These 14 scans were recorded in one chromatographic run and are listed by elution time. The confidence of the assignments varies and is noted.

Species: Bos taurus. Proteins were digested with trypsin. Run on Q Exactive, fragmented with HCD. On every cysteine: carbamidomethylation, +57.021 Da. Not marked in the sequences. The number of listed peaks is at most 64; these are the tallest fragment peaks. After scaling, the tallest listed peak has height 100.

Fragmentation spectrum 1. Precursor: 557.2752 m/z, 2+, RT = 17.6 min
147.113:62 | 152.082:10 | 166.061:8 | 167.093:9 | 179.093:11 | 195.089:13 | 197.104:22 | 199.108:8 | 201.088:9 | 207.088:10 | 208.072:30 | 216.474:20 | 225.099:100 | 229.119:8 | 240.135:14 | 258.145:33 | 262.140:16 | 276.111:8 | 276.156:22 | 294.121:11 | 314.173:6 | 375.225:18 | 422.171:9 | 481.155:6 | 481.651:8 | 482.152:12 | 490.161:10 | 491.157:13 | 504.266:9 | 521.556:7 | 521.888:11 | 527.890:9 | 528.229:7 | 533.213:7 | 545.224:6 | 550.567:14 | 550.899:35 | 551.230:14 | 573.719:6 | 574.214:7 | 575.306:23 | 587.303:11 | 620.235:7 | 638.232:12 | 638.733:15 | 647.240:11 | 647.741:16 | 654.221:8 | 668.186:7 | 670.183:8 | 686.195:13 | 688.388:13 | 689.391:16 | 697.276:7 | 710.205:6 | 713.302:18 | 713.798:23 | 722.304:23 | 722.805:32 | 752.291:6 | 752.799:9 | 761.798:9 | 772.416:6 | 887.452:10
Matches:
1. PEDGKPVEDK | 75%
2. something else | 25%
Fragment matches: 147.113 -> y(1); 262.140 -> y(2); 587.303 -> y(5); 772.416 -> y(7); 887.452 -> y(8); 199.108 -> a(2)

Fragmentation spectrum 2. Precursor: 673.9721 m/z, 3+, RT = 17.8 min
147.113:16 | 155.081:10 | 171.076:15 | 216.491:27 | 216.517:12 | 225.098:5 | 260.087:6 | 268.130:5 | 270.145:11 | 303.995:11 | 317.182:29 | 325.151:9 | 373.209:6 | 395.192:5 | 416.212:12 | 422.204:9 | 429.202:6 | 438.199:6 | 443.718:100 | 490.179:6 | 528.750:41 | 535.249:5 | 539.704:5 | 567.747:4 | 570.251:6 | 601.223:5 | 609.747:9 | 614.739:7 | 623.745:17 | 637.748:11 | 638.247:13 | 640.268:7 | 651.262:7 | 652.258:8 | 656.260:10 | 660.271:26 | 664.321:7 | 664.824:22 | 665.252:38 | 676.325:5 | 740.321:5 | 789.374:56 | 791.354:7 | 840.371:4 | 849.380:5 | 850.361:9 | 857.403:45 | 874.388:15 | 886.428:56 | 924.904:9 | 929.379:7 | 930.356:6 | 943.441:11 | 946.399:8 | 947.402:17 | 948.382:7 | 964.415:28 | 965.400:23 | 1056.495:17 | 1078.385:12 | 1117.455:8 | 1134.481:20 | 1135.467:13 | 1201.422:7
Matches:
1. GPP[Oxidation]GPP[Oxidation]GSNGNP[Oxidation]GPP[Oxidation]GSSGAP[Oxidation]GK | 60%
2. GP[Oxidation]PGPP[Oxidation]GSNGNP[Oxidation]GPP[Oxidation]GSSGAP[Oxidation]GK | 10%
3. something else | 30%
Fragment matches, taking the likeliest candidate: 147.113 -> y(1); 317.182 -> y(3); 676.325 -> y(8); 789.374 -> y(9); 395.192 -> y(9)++; 886.428 -> y(10); 443.718 -> y(10)++; 943.441 -> y(11); 1056.495 -> y(12); 528.750 -> y(12)++; 155.081 -> b(2); 268.130 -> b(3); 325.151 -> b(4); 422.204 -> b(5); 535.249 -> b(6); 850.361 -> b(10); 964.415 -> b(11); 1134.481 -> b(13); 924.904 -> y(21)-NH3++; 946.399 -> b(11)-H2O; 1117.455 -> b(13)-NH3; 171.076 -> internal P[Oxidation]G; 438.199 -> internal P[Oxidation]GPP[Oxidation]G

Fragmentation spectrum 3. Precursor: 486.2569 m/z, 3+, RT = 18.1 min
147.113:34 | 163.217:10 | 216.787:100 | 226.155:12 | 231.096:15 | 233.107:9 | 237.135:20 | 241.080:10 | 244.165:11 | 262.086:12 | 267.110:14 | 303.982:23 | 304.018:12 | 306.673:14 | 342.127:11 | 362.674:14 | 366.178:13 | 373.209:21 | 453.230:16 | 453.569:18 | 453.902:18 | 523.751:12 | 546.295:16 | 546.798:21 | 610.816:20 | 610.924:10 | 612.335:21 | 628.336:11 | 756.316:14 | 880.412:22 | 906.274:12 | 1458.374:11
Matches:
1. VHEPPREEAAPPK | 85%
2. something else | 15%
Fragment matches: 147.113 -> y(1); 244.165 -> y(2); 612.335 -> y(6); 306.673 -> y(6)++; 546.295 -> y(10)++; 610.816 -> y(11)++; 453.230 -> y(12)+++; 237.135 -> b(2); 366.178 -> b(3); 226.155 -> y(2)-H2O; 362.674 -> y(7)-NH3++; 453.569 -> y(12)+++ iso1; 453.902 -> y(12)+++ iso2; 546.798 -> y(10)++ iso1

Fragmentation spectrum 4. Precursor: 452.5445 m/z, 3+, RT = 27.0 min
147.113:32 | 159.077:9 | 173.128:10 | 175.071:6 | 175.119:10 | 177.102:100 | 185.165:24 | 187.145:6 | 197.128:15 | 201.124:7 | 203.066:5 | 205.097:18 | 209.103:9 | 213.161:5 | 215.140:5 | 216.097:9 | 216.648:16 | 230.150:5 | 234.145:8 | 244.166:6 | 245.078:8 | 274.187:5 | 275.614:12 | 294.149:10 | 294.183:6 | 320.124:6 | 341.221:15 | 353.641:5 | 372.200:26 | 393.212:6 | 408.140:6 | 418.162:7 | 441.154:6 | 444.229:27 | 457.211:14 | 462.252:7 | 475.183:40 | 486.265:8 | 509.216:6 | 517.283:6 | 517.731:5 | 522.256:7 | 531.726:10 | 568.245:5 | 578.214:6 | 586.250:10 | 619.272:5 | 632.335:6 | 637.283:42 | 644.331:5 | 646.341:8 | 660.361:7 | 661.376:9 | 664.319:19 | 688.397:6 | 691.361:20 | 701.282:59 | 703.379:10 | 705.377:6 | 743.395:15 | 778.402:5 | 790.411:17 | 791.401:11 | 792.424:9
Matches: none found

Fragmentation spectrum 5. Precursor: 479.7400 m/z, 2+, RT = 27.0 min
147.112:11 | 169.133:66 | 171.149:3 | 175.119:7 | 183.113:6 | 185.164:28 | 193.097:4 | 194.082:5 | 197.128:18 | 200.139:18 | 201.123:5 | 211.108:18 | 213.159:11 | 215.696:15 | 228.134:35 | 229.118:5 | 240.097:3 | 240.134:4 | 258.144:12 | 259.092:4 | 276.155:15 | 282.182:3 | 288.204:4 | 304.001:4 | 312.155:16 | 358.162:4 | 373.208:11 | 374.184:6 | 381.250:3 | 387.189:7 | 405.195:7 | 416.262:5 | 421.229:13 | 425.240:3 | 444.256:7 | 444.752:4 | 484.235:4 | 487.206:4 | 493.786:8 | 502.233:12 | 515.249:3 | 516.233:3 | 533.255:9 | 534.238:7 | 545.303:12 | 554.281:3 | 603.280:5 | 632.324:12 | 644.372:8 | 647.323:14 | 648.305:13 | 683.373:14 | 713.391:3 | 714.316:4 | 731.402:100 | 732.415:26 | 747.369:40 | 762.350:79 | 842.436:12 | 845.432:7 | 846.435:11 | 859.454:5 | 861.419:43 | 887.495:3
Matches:
1. PVDLEEEK | 99%
Fragment matches: 147.112 -> y(1); 276.155 -> y(2); 405.195 -> y(3); 534.238 -> y(4); 647.323 -> y(5); 762.350 -> y(6); 861.419 -> y(7); 197.128 -> b(2); 312.155 -> b(3); 425.240 -> b(4); 554.281 -> b(5); 258.144 -> y(2)-H2O; 387.189 -> y(3)-H2O; 516.233 -> y(4)-H2O; 169.133 -> a(2); 358.162 -> internal DLE; 487.206 -> internal DLEE

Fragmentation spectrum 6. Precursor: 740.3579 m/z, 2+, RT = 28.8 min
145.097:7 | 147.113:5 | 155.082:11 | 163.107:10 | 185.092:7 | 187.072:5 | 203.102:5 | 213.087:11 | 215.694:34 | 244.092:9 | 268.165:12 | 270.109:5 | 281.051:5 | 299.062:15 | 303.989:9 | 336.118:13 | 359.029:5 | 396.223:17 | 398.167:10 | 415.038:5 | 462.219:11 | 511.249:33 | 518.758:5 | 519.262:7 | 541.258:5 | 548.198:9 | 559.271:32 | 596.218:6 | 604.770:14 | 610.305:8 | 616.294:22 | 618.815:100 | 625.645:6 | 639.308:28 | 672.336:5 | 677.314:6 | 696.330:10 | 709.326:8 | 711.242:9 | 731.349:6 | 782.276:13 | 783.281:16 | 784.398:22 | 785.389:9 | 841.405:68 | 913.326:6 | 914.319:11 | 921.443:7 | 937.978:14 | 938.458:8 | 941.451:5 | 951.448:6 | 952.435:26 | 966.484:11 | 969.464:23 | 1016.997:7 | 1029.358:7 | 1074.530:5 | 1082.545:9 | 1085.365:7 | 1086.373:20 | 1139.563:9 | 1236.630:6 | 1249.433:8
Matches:
1. AGDPGLQGPAGP[Oxidation]P[Oxidation]GEK | 40%
2. something else | 60%
Fragment matches: 147.113 -> y(1); 559.271 -> y(5); 616.294 -> y(6); 841.405 -> y(9); 969.464 -> y(10); 1082.545 -> y(11); 1139.563 -> y(12); 1236.630 -> y(13); 618.815 -> y(13)++; 244.092 -> b(3); 398.167 -> b(5); 511.249 -> b(6); 639.308 -> b(7); 696.330 -> b(8); 921.443 -> b(11); 541.258 -> y(5)-H2O; 951.448 -> y(10)-H2O; 952.435 -> y(10)-NH3; 610.305 -> y(13)-NH3++; 731.349 -> parent-H2O++; 155.082 -> internal PG; 185.092 -> internal DP-CO; 187.072 -> internal GE; 213.087 -> internal DP; 268.165 -> internal PGL; 270.109 -> internal GDP; 396.223 -> internal PGLQ

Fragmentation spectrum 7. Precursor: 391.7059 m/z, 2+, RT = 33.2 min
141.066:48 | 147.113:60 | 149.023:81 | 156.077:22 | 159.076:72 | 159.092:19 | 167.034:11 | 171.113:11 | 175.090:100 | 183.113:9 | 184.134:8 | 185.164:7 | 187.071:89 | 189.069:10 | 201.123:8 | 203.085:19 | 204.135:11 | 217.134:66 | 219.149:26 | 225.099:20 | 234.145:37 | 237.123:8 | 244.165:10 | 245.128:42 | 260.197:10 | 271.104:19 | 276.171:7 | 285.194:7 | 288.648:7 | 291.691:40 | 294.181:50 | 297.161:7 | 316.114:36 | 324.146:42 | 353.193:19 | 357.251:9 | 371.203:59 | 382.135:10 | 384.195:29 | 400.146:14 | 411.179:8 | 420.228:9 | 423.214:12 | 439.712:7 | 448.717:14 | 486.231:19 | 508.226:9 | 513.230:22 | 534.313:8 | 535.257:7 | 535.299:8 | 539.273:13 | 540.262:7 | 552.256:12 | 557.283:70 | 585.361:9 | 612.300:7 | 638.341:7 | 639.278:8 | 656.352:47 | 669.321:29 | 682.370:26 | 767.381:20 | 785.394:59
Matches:
1. LGVIEDH | 90%
Fragment matches: 156.077 -> y(1); 271.104 -> y(2); 400.146 -> y(3); 513.230 -> y(4); 612.300 -> y(5); 669.321 -> y(6); 171.113 -> b(2); 382.135 -> y(3)-H2O

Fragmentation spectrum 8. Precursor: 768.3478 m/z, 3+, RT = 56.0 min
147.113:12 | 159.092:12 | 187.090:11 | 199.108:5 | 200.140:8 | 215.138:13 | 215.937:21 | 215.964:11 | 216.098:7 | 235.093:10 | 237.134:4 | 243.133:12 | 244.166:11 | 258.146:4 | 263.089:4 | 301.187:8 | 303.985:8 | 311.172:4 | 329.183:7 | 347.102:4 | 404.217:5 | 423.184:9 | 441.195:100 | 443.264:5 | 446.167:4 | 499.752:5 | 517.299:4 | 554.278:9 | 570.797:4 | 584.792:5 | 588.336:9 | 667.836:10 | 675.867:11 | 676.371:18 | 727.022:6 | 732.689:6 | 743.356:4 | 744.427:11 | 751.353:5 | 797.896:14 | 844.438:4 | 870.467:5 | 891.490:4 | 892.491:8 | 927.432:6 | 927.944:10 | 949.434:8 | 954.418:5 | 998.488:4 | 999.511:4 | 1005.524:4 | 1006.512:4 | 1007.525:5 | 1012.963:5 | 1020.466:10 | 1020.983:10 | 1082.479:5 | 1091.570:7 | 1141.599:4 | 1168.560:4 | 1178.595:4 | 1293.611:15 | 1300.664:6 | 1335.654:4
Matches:
1. MMWGSDPYPHTEPQQATTPK as its M+1 isotope | 90%
Fragment matches: 147.113 -> y(1); 244.166 -> y(2); 517.299 -> y(5); 870.467 -> y(8); 999.511 -> y(9); 667.836 -> y(12)++; 797.896 -> y(14)++; 927.432 -> y(17)++; 263.089 -> b(2); 235.093 -> a(2); 159.092 -> imm W

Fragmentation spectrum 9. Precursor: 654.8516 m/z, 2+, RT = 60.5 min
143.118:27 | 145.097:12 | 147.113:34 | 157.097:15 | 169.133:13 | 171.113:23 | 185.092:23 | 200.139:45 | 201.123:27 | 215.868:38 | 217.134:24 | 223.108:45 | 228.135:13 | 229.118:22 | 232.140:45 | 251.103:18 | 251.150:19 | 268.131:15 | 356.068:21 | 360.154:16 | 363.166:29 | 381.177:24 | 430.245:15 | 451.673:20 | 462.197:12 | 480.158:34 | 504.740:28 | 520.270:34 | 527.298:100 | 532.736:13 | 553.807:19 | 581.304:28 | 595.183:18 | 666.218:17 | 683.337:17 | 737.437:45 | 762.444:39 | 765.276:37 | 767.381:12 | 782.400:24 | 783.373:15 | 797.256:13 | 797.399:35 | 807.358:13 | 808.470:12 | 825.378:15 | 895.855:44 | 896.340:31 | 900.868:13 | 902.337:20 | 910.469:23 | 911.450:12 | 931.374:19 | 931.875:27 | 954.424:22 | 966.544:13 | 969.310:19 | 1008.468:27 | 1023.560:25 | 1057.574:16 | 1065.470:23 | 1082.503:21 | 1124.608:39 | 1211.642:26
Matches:
1. PSTGGTAPLPPWK | 99%
Fragment matches: 147.113 -> y(1); 430.245 -> y(3); 527.298 -> y(4); 737.437 -> y(6); 808.470 -> y(7); 966.544 -> y(9); 1023.560 -> y(10); 1124.608 -> y(11); 1211.642 -> y(12); 185.092 -> b(2); 782.400 -> b(9); 553.807 -> y(11)-H2O++; 268.131 -> b(3)-H2O; 157.097 -> a(2)

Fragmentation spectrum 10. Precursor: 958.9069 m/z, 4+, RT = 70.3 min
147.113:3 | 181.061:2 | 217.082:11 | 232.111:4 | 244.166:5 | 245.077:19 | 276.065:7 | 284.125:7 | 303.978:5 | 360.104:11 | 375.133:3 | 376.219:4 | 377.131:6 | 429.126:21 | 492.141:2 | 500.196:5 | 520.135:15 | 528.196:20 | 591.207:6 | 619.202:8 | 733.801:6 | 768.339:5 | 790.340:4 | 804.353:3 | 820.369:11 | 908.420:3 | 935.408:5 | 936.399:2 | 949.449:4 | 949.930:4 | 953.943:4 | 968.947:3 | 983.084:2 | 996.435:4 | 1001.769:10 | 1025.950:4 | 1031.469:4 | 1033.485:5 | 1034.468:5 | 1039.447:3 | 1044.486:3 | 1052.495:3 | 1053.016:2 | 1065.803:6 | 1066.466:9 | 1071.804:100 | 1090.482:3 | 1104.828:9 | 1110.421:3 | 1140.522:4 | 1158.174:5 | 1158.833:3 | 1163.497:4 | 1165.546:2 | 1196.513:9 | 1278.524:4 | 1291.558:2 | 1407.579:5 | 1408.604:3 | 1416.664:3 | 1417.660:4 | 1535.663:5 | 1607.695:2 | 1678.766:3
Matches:
1. DEDCVPLGGECHEDDINELVKEDEVDGEEETQK as its M+1 isotope | 95%
Fragment matches: 147.113 -> y(1); 376.219 -> y(3); 820.369 -> y(7); 1034.468 -> y(9); 1163.497 -> y(10); 1278.524 -> y(11); 1407.579 -> y(12); 1535.663 -> y(13); 768.339 -> y(13)++; 1052.495 -> y(18)++; 1001.769 -> y(26)+++; 1039.447 -> y(27)+++; 1071.804 -> y(28)+++; 1104.828 -> y(29)+++; 1158.174 -> y(30)+++; 1196.513 -> y(31)+++; 245.077 -> b(2); 360.104 -> b(3); 520.135 -> b(4); 619.202 -> b(5); 217.082 -> a(2); 492.141 -> a(4); 591.207 -> a(5); 276.065 -> internal DC; 375.133 -> internal DCV

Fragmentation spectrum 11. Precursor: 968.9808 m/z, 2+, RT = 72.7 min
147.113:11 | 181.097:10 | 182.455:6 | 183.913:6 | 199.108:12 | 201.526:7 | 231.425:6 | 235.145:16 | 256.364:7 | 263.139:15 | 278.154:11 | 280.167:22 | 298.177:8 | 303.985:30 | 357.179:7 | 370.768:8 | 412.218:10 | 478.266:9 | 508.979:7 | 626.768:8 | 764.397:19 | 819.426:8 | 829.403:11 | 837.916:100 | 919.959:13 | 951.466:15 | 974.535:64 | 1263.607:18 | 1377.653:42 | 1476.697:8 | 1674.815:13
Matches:
1. VYPTVNCQ[Deamidated]PLGQTSLMK | 90%
2. VYPTVN[Deamidated]CQPLGQTSLMK | 5%
Fragment matches, taking the likeliest candidate: 147.113 -> y(1); 278.154 -> y(2); 478.266 -> y(4); 764.397 -> y(7); 974.535 -> y(9); 1263.607 -> y(11); 1377.653 -> y(12); 1674.815 -> y(15); 837.916 -> y(15)++; 263.139 -> b(2); 829.403 -> y(15)-NH3++; 235.145 -> a(2); 181.097 -> internal PT-H2O; 199.108 -> internal PT; 280.167 -> internal PTV-H2O; 298.177 -> internal PTV; 412.218 -> internal PTVN

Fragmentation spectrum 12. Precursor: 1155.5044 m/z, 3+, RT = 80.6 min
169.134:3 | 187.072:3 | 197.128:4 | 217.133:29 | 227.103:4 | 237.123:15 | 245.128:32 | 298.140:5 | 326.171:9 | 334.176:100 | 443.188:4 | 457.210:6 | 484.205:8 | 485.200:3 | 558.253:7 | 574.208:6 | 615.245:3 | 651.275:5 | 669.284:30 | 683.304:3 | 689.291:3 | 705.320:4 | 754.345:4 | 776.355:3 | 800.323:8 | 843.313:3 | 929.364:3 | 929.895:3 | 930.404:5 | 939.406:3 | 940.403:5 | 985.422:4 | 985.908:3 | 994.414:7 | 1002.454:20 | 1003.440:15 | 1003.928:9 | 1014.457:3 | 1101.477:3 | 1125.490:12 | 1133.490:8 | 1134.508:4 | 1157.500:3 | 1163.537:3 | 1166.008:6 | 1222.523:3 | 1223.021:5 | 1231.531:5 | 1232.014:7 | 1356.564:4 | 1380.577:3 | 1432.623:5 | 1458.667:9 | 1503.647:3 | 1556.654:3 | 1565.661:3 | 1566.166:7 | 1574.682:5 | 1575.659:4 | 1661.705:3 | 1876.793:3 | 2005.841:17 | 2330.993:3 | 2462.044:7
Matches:
1. TGGEGGDGSN[Deamidated]VREQFASNIEPVEMPEAGEGQPFA | 30%
2. TGGEGGDGSNVREQFASN[Deamidated]IEPVEMPEAGEGQPFA | 25%
3. TGGEGGDGSNVREQFASNIEPVEMPEAGEGQPFA as its M+1 isotope | 15%
4. TGGEGGDGSNVREQ[Deamidated]FASNIEPVEMPEAGEGQPFA | 10%
5. something else | 20%
Fragment matches, taking the likeliest candidate: 237.123 -> y(2); 334.176 -> y(3); 705.320 -> y(7); 776.355 -> y(8); 1002.454 -> y(10); 1133.490 -> y(11); 1458.667 -> y(14); 1503.647 -> y(28)++; 574.208 -> b(7); 939.406 -> b(19)++; 1003.928 -> b(20)++; 1566.166 -> b(31)++; 985.422 -> y(10)-NH3; 930.404 -> b(19)-H2O++; 1157.500 -> b(23)-H2O++; 1223.021 -> b(24)-H2O++; 298.140 -> internal PEA; 326.171 -> internal EPV; 457.210 -> internal PVEM; 484.205 -> internal PEAGE; 683.304 -> internal PVEMPE

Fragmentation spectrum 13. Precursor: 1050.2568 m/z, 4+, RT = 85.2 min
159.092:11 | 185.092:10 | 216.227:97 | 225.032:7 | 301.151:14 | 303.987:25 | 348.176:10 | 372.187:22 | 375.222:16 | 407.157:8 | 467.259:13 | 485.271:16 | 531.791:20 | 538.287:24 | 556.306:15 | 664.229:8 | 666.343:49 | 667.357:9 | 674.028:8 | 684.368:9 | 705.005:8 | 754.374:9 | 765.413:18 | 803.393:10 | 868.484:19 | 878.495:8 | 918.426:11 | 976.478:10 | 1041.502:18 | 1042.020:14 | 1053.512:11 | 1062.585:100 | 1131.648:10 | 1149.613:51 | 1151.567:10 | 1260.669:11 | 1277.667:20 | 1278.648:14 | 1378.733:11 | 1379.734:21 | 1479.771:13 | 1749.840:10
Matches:
1. TAQALAQLAAQHSQSGTTTTSSWDMGSTTQSPSLVQYDLK as its M+1 isotope | 80%
2. TAQALAQLAAQ[Deamidated]HSQSGTTTTSSWDMGSTTQSPSLVQYDLK | 5%
3. something else | 15%
Fragment matches, taking the likeliest candidate: 375.222 -> y(3); 538.287 -> y(4); 666.343 -> y(5); 765.413 -> y(6); 878.495 -> y(7); 1062.585 -> y(9); 531.791 -> y(9)++; 1149.613 -> y(10); 1277.667 -> y(11); 1378.733 -> y(12); 1479.771 -> y(13); 301.151 -> b(3); 372.187 -> b(4); 485.271 -> b(5); 556.306 -> b(6); 684.368 -> b(7); 868.484 -> b(9); 467.259 -> b(5)-H2O; 185.092 -> internal SP; 407.157 -> internal QYD; 159.092 -> imm W; 1379.734 -> y(12) iso1

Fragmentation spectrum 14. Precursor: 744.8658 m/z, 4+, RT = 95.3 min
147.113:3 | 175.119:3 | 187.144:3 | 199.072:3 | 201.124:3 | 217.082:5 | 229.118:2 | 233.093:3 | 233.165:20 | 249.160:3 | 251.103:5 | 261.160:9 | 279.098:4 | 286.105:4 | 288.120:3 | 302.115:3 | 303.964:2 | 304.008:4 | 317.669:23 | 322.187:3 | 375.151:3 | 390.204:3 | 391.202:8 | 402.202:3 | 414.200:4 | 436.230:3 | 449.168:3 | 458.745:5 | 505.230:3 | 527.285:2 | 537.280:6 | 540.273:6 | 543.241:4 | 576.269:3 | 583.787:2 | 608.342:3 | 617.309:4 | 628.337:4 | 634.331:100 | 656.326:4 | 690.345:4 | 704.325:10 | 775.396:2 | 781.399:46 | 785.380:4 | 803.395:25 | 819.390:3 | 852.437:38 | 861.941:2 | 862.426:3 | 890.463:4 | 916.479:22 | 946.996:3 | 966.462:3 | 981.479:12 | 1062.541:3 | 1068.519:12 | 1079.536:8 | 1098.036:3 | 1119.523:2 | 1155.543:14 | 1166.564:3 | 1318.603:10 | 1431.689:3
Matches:
1. GHTAVVEDVSWHLLHESLFGSVADDQK | 80%
2. something else | 20%
Fragment matches: 147.113 -> y(1); 390.204 -> y(3); 505.230 -> y(4); 576.269 -> y(5); 819.390 -> y(8); 966.462 -> y(9); 1079.536 -> y(10); 540.273 -> y(10)++; 1166.564 -> y(11); 583.787 -> y(11)++; 690.345 -> y(18)+++; 1318.603 -> b(12); 1431.689 -> b(13)